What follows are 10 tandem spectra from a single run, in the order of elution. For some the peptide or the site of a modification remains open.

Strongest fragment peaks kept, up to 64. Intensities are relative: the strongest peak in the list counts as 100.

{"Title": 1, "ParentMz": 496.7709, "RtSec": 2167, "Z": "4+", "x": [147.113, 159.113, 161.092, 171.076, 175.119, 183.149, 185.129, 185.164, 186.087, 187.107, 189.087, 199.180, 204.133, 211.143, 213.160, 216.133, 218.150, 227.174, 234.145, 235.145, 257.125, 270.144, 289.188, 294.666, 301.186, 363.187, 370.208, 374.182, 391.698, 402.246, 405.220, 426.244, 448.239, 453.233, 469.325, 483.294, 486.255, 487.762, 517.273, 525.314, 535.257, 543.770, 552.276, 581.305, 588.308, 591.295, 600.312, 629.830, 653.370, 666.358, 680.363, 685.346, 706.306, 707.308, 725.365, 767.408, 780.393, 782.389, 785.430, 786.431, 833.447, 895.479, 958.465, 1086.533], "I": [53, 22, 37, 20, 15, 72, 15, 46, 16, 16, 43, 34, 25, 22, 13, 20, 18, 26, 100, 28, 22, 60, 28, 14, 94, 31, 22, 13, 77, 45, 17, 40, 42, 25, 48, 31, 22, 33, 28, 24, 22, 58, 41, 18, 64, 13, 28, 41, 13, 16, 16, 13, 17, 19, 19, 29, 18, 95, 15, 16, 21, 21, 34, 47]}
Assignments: 147.113 (y1 +K) | 204.133 (y2 +G) | 301.186 (y3 +P) | 680.363 (y6 +HLE) | 581.305 (y11^2) | 629.830 (y12^2 +P) | 227.174 (b2 +IL) | 483.294 (b5 +AGQ) | 187.107 (y2-17) | 685.346 (y13-18^2) | 833.447 (b16-17^2) | 199.180 (a2)
Putative peptide: ILAGQIEPTSGHVHLEPGK with an M+1 precursor, highly likely
Intensity explained: 19%
Cleavages seen: 8 of 18
Stretches of unproven order: A3-Q5, I6-E7, T9-V13, H14-E16

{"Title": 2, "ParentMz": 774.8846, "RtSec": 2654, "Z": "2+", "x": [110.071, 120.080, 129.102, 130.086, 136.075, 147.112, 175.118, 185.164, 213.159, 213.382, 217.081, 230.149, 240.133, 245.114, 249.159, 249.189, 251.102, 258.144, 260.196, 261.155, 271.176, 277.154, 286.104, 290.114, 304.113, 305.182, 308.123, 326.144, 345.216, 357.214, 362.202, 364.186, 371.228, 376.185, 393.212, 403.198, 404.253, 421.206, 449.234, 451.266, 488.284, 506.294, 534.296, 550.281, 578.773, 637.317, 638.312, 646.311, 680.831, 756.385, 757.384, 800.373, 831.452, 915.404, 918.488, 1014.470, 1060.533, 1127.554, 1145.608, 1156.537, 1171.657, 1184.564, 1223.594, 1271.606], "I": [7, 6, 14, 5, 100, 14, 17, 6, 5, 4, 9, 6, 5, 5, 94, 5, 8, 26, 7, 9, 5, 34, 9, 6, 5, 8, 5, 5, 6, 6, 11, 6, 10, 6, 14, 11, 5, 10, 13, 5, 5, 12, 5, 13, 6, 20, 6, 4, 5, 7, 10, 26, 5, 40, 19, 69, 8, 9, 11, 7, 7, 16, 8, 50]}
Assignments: 147.112 (y1 +K) | 261.155 (y2 +N) | 362.202 (y3 +T) | 449.234 (y4 +S) | 550.281 (y5 +T) | 637.317 (y6 +S) | 800.373 (y7 +Y) | 915.404 (y8 +D) | 1014.470 (y9 +V) | 1127.554 (y10 +I) | 1271.606 (y12 +SG) | 277.154 (b2 +LY) | 364.186 (b3 +S) | 421.206 (b4 +G) | 534.296 (b5 +I) | 129.102 (y1-18) | 130.086 (y1-17) | 403.198 (b4-18) | 249.159 (a2) | 393.212 (a4) | 506.294 (a5) | 185.164 (internal IV-28) | 213.159 (internal IV) | 240.133 (internal SGI-18) | 251.102 (internal YS) | 258.144 (internal SGI) | 290.114 (internal YSG-18) | 308.123 (internal YSG) | 357.214 (internal SGIV) | 136.075 (imm Y)
Putative peptide: LYSGIVDYSTSTNK with an M+1 precursor, almost certain
Intensity explained: 72%
Cleavages seen: 12 of 13
Stretches of unproven order: L1-Y2

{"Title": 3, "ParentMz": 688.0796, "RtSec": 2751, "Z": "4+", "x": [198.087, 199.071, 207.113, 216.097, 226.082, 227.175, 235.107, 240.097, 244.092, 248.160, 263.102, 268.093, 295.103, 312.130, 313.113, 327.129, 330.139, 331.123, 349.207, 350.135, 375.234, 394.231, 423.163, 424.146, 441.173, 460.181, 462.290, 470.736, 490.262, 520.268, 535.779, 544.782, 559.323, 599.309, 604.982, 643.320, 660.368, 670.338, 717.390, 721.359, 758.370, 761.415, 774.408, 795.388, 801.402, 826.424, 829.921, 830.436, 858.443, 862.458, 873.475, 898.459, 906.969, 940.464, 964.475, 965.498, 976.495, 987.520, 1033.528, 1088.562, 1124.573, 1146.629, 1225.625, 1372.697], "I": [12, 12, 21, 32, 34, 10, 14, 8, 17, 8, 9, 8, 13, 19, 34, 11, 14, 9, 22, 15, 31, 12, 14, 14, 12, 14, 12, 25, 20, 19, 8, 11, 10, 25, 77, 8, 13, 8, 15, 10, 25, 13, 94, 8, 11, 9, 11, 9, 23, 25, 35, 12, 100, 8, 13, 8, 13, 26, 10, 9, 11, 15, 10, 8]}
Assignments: 375.234 (y3 +ISR) | 490.262 (y4 +D) | 717.390 (y6 +NI) | 774.408 (y7 +G) | 873.475 (y8 +V) | 987.520 (y9 +N) | 1124.573 (y10 +H) | 1225.625 (y11 +T) | 1372.697 (y12 +F) | 829.921 (y15^2 +GTK) | 858.443 (y16^2 +G) | 906.969 (y17^2 +P) | 604.982 (y17^3) | 964.475 (y18^2 +D) | 643.320 (y18^3) | 721.359 (y20^3 +SF) | 244.092 (b2 +EN) | 331.123 (b3 +S) | 898.459 (y17-17^2) | 226.082 (b2-18) | 313.113 (b3-18) | 441.173 (b4-18) | 216.097 (a2) | 207.113 (internal SF-28) | 235.107 (internal SF) | 263.102 (internal FD) | 312.130 (internal NSQ-18) | 327.129 (internal DPGG) | 330.139 (internal NSQ) | 350.135 (internal SFD)
Putative peptide: ENSQQSFDPGGTKFTHNVGNIDISR with an M+1 precursor, highly likely
Intensity explained: 63%
Cleavages seen: 16 of 24
Stretches of unproven order: E1-N2, S6-F7, G11-K13, N20-I21, I23-R25

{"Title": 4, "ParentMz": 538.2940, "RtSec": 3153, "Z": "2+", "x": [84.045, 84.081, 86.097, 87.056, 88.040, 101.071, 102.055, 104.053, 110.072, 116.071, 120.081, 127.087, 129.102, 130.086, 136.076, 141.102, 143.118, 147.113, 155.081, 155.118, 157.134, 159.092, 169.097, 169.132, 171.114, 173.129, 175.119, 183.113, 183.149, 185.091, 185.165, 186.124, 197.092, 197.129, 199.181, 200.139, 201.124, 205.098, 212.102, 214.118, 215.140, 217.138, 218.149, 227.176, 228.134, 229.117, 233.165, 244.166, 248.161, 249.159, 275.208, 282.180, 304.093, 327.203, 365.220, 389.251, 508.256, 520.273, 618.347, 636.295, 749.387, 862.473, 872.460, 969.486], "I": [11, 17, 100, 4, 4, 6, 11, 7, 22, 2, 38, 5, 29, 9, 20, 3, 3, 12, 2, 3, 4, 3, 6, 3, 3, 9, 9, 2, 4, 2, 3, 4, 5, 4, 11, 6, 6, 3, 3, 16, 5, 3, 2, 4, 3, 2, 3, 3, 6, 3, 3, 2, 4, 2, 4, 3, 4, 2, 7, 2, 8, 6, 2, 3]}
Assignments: 147.113 (y1 +K) | 248.161 (y2 +T) | 618.347 (y5 +NE[Methyl]L) | 749.387 (y6 +M) | 862.473 (y7 +L) | 214.118 (b2 +VN) | 327.203 (b3 +L) | 129.102 (y1-18) | 130.086 (y1-17) | 197.092 (b2-17) | 186.124 (a2) | 84.081 (imm K-17) | 86.097 (imm L/I) | 87.056 (imm N) | 104.053 (imm M)
Putative peptide: VNLMNE[Methyl]LTK, highly likely
Intensity explained: 46%
Cleavages seen: 5 of 8
Stretches of unproven order: V1-N2, N5-L7

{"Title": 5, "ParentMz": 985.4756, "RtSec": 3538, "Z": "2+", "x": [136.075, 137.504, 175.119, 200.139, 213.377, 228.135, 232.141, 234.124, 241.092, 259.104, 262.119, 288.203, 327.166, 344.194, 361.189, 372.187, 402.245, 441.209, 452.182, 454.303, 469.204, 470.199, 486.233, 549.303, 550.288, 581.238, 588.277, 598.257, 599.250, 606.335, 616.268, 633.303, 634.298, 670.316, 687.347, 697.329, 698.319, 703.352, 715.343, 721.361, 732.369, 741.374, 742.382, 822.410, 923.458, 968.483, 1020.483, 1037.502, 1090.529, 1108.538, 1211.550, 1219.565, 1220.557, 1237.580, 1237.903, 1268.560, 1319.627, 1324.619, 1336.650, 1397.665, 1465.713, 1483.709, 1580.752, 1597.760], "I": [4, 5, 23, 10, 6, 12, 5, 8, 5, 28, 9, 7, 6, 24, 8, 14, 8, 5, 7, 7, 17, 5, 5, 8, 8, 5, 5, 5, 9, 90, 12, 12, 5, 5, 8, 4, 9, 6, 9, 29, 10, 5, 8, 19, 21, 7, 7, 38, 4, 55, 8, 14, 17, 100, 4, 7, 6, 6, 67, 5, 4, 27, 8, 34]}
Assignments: 175.119 (y1 +R) | 288.203 (y2 +I) | 402.245 (y3 +N) | 606.335 (y5 +GF) | 721.361 (y6 +N[Deamidated]) | 822.410 (y7 +T) | 923.458 (y8 +T) | 1037.502 (y9 +N) | 1108.538 (y10 +A) | 1237.580 (y11 +E) | 1336.650 (y12 +V) | 1483.709 (y13 +F) | 1597.760 (y14 +N) | 259.104 (b3 +GSN) | 372.187 (b4 +I) | 486.233 (b5 +N) | 633.303 (b6 +F) | 732.369 (b7 +V) | 1020.483 (y9-17) | 1090.529 (y10-18) | 1219.565 (y11-18) | 1220.557 (y11-17) | 1319.627 (y12-17) | 1465.713 (y13-18) | 241.092 (b3-18) | 469.204 (b5-17) | 616.268 (b6-17) | 715.343 (b7-17) | 344.194 (a4) | 200.139 (internal NI-28) | 228.135 (internal NI) | 234.124 (internal NF-28) | 262.119 (internal NF) | 361.189 (internal NFV)
Putative peptide: GSNINFVEANTTN[Deamidated]GFNIR with an M+1 precursor, highly likely
Intensity explained: 80%
Cleavages seen: 14 of 17
Stretches of unproven order: G1-N3, G14-F15

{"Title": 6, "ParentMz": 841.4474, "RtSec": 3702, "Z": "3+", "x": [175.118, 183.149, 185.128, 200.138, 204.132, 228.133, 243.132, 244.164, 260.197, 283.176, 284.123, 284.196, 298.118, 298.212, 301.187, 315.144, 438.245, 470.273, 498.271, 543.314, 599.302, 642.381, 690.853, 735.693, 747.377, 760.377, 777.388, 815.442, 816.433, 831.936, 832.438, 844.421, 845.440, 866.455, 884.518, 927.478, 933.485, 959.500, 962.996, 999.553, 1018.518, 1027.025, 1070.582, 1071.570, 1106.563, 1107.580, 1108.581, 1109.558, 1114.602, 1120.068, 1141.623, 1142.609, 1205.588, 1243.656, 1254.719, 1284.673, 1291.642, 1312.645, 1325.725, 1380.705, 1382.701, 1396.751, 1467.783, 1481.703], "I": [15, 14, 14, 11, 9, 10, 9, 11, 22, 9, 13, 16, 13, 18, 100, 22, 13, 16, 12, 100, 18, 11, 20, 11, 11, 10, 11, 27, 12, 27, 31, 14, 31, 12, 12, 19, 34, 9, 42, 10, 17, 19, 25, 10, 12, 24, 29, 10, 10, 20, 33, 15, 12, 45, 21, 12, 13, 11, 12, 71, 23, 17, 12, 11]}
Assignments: 260.197 (y2 +IK) | 543.314 (y5 +PGE) | 642.381 (y6 +V) | 884.518 (y8 +NK) | 999.553 (y9 +D) | 1070.582 (y10 +A) | 1141.623 (y11 +A) | 1254.719 (y12 +L) | 1325.725 (y13 +A) | 927.478 (y18^2) | 962.996 (y19^2 +A) | 1027.025 (y20^2 +Q) | 1120.068 (y21^2 +W) | 284.196 (b3 +IGI) | 470.273 (b4 +W) | 1018.518 (y20-17^2) | 284.123 (internal PGE)
Putative peptide: IGIWQANE[Methyl]EAAALAADNKVPGEIK, about even; else IGIWQANEE[Methyl]AAALAADNKVPGEIK, about even
Too few site-determining ions to place the modification firmly.

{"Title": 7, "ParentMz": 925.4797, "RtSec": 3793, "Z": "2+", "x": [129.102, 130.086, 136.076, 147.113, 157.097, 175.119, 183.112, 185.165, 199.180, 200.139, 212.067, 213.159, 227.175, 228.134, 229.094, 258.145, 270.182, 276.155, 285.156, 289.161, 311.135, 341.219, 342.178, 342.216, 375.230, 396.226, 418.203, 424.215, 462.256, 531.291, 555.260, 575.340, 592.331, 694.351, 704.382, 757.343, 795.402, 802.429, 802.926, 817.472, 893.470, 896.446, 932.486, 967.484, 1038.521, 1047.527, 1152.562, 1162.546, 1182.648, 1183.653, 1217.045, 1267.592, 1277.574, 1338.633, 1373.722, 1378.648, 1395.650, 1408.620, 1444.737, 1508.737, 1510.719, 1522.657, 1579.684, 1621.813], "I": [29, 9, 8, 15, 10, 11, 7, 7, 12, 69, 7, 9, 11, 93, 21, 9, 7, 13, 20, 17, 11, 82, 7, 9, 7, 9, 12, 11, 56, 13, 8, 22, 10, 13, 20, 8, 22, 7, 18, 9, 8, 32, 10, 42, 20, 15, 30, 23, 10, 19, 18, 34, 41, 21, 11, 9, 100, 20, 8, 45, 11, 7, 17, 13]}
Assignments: 175.119 (y1 +R) | 289.161 (y2 +N) | 418.203 (y3 +E) | 531.291 (y4 +L) | 694.351 (y5 +Y) | 795.402 (y6 +T) | 896.446 (y7 +T) | 967.484 (y8 +A) | 1038.521 (y9 +A) | 1152.562 (y10 +N) | 1267.592 (y11 +D) | 1338.633 (y12 +A) | 1395.650 (y13 +G) | 1508.737 (y14 +L) | 1621.813 (y15 +L) | 228.134 (b2 +NI) | 341.219 (b3 +L) | 200.139 (a2) | 199.180 (internal IL-28) | 227.175 (internal IL) | 136.076 (imm Y)
Putative peptide: NILLGADNAATTYLENR with an M+1 precursor, almost certain
Intensity explained: 54%
Cleavages seen: 15 of 16
Stretches of unproven order: N1-I2

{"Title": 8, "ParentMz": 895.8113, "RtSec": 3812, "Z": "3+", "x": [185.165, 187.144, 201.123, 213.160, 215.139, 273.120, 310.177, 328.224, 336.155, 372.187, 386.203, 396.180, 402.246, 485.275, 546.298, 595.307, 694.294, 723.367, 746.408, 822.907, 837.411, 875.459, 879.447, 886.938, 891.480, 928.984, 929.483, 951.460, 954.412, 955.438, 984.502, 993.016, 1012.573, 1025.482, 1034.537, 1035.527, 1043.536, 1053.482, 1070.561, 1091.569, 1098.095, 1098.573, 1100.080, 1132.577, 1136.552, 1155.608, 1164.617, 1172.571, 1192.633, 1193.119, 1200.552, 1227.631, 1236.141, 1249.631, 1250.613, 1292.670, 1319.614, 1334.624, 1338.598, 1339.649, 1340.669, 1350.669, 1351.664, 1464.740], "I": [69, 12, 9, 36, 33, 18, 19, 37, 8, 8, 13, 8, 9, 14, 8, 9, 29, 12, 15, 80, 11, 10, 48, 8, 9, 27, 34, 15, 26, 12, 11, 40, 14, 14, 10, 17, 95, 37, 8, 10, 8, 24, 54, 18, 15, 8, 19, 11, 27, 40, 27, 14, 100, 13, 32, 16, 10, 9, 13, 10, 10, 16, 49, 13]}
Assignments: 546.298 (y5) | 746.408 (y7 +TV) | 875.459 (y8 +E) | 1132.577 (y10 +AW) | 822.907 (y15^2) | 879.447 (y16^2 +L) | 928.984 (y17^2 +V) | 993.016 (y18^2 +Q) | 1043.536 (y19^2 +T) | 1100.080 (y20^2 +L) | 1192.633 (y22^2 +GQ) | 1236.141 (y23^2 +S) | 1292.670 (y24^2 +L) | 213.160 (b2 +VL) | 485.275 (b5 +SGQ) | 984.502 (y18-17^2) | 1034.537 (y19-18^2) | 1091.569 (y20-17^2) | 1155.608 (y21-17^2) | 1227.631 (y23-17^2) | 185.165 (a2) | 187.144 (internal LT-28) | 201.123 (internal LS) | 215.139 (internal LT) | 273.120 (internal SGQ) | 372.187 (internal SNIG) | 386.203 (internal LSGQ) | 929.483 (y17^2 iso1)
Putative peptide: VLSGQLTQVLPSRGDAWETVSNIGR with an M+2 precursor, almost certain
Intensity explained: 57%
Cleavages seen: 13 of 24
Stretches of unproven order: G4-Q5, P11-D15, A16-W17, T19-V20, S21-R25

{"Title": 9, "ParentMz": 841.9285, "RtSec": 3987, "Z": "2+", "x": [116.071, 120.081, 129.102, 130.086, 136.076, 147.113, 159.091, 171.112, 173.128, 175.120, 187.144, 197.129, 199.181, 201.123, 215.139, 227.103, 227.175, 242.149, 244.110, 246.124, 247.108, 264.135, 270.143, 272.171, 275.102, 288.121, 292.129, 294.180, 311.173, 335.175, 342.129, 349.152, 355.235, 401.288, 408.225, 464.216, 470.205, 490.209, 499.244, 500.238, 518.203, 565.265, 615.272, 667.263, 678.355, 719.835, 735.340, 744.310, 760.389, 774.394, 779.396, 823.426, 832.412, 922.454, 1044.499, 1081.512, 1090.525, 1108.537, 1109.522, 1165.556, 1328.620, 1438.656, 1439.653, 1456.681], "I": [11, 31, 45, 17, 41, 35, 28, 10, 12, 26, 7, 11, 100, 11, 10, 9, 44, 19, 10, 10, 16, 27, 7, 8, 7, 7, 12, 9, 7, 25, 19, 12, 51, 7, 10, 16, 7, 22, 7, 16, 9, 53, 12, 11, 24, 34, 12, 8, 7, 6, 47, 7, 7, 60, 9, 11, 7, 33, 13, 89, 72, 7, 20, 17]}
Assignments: 147.113 (y1 +K) | 335.175 (y3 +GM) | 464.216 (y4 +E) | 565.265 (y5 +T) | 678.355 (y6 +I) | 779.396 (y7 +T) | 922.454 (y8 +E[Methyl]) | 1108.537 (y9 +W) | 1165.556 (y10 +G) | 1328.620 (y11 +Y) | 1456.681 (y12 +Q) | 227.175 (b2 +LI) | 355.235 (b3 +Q) | 129.102 (y1-18) | 130.086 (y1-17) | 1090.525 (y9-18) | 1438.656 (y12-18) | 1439.653 (y12-17) | 719.835 (y12-18^2) | 199.181 (a2) | 187.144 (internal TI-28) | 197.129 (internal TI-18) | 215.139 (internal TI) | 242.149 (internal IQ) | 244.110 (internal GW) | 264.135 (internal QY-28) | 288.121 (internal TEG) | 292.129 (internal QY) | 349.152 (internal QYG) | 136.076 (imm Y) | 159.091 (imm W)
Putative peptide: LIQYGWE[Methyl]TITEGMK, highly likely
Intensity explained: 73%
Cleavages seen: 11 of 13
Stretches of unproven order: G12-M13

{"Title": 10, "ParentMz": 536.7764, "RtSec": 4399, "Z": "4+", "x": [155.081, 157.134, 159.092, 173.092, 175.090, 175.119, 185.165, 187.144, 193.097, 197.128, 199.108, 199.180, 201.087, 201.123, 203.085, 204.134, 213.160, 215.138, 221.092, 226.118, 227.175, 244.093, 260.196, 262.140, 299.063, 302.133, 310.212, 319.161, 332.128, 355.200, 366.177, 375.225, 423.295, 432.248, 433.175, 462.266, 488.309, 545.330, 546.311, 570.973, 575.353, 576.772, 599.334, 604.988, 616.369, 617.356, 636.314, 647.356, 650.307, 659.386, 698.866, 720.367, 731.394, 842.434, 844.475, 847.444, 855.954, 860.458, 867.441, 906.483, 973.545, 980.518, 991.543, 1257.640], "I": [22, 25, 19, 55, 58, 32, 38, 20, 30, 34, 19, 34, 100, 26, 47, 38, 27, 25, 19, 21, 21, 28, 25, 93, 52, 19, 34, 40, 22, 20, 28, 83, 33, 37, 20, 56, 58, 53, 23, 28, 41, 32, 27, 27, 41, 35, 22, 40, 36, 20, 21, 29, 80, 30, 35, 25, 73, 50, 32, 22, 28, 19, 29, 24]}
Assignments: 262.140 (y2 +DK) | 375.225 (y3 +L) | 488.309 (y4 +L) | 617.356 (y5 +E) | 731.394 (y6 +N) | 844.475 (y7 +L) | 991.543 (y8 +F) | 1257.640 (y10 +HE) | 855.954 (y14^2) | 570.973 (y14^3) | 906.483 (y15^2 +T) | 203.085 (b2 +MA) | 332.128 (b3 +E) | 433.175 (b4 +T) | 576.772 (b10^2) | 650.307 (b11^2 +F) | 599.334 (y5-18) | 973.545 (y8-18) | 847.444 (y14-17^2) | 175.090 (a2) | 302.133 (internal AET) | 355.200 (internal PEK) | 366.177 (internal VHE) | 720.367 (internal PEKVHE)
Putative peptide: MAETPEKVHEFLNELLDK with an M+1 precursor, almost certain
Intensity explained: 42%
Cleavages seen: 11 of 17
Stretches of unproven order: M1-A2, P5-V8, H9-E10, D17-K18

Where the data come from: Organism(s): Maribacter sp. MAR_2009_72. Experimental condition: strain: MAR_2009_72 (DSM 29384); material: cells; medium: HaHa_100V with 0.3 g/L casamino acids; treatment: galactose; dose: 2 g/L; time: harvest at OD600 0.25. The digest was prepared with trypsin. Fragmentation was carried out by HCD, with Q Exactive HF as the instrument.